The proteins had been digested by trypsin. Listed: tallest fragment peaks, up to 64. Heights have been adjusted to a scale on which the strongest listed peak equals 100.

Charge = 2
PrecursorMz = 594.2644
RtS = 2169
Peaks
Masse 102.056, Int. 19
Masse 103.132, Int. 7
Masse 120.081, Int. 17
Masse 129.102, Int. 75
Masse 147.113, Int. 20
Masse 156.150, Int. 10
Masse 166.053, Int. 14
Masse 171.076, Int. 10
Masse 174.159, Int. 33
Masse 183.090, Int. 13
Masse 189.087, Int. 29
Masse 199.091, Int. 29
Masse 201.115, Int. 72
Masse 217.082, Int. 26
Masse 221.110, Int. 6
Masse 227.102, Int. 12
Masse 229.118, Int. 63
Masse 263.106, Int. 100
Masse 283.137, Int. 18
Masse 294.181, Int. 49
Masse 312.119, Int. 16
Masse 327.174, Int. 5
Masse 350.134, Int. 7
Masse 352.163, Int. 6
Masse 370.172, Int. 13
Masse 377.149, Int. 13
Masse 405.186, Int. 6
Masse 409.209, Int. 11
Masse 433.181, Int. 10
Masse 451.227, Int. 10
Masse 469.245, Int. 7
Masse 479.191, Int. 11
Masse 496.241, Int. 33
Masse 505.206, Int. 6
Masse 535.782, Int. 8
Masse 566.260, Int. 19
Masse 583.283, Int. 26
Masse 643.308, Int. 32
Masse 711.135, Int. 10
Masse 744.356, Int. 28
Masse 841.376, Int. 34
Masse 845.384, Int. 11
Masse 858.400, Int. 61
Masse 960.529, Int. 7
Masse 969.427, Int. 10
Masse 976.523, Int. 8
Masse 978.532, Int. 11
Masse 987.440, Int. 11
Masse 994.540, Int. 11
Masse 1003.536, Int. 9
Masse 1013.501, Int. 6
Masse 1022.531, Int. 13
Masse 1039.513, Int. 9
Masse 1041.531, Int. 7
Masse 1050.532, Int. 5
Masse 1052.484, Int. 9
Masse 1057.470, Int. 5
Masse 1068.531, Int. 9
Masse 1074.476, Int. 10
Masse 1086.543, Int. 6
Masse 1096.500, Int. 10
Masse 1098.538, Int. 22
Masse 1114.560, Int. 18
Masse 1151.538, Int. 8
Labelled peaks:
147.113,y1
294.181,y2
409.209,y3
496.241,y4
643.308,y5
744.356,y6
858.400,y7
987.440,y8
1074.476,y9
129.102,y1-18
841.376,y7-17
969.427,y8-18
312.119,b3-18
350.134,FSD internal
102.056,imm(E)
120.081,imm(F)
First choice: [Acetyl]-ASENTFSDFK
Chance of being right: 99%
Other possibilities: none close
Elemental formula: C52H74N12O20; Error: +0.0 ppm